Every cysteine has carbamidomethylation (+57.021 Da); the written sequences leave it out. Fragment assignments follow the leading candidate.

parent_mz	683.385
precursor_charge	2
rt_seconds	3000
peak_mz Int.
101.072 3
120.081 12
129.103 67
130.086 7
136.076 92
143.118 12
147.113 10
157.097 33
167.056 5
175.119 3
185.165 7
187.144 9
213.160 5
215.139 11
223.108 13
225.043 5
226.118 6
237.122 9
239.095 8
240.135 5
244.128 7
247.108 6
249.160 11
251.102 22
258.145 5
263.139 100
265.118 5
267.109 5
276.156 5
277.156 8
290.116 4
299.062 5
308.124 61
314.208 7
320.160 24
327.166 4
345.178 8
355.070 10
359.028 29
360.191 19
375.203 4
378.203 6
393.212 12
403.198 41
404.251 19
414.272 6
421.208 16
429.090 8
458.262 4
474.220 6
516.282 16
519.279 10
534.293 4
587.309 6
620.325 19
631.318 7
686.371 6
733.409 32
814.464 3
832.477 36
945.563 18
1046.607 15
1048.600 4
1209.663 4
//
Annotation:
136.076,imm. Y
129.103,a(1)
403.198,b(3)-H2O
832.477,y(7)
157.097,b(1)
733.409,y(6)
320.160,b(2)
620.325,y(5)
404.251,y(3)
360.191,internal YTL-H2O
945.563,y(8)
516.282,b(4)-H2O
421.208,b(3)
1046.607,y(9)
393.212,a(3)
215.139,internal TL
147.113,y(1)
519.279,y(4)
237.122,internal YT-CO
187.144,internal TL-CO
345.178,internal TDK
244.128,internal DK
314.208,internal TLV
130.086,y(1)-NH3
185.165,internal LV-CO
247.108,internal YT-H2O
378.203,internal YTL
474.220,internal TDKE
213.160,internal LV
258.145,y(2)-H2O
265.118,internal YT
276.156,y(2)
1209.663,y(10)
327.166,internal TDK-H2O
458.262,internal ITDK
534.293,b(4)
814.464,y(7)-H2O
Candidate: (carb)-LYTLVITDKEK
Confidence in the match: 99%
Alternative assignments: none close
Mods: carbamylation on the N-terminus | Chemical formula: C62H104N14O20 | Protein: Large ribosomal subunit protein eL38 (RPL38, P63173) | Protein positions: 42-52 | Stretches of unproven order: none

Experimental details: The sample analysed here came from Homo sapiens. Recorded for this sample: material: lung tissue; clinical group: lung squamous cell carcinoma tumor; method: label-free LC-MS/MS, Q Exactive, basic reversed-phase fractionation; fraction: bRPLC fraction 03. Fragmentation technique: HCD.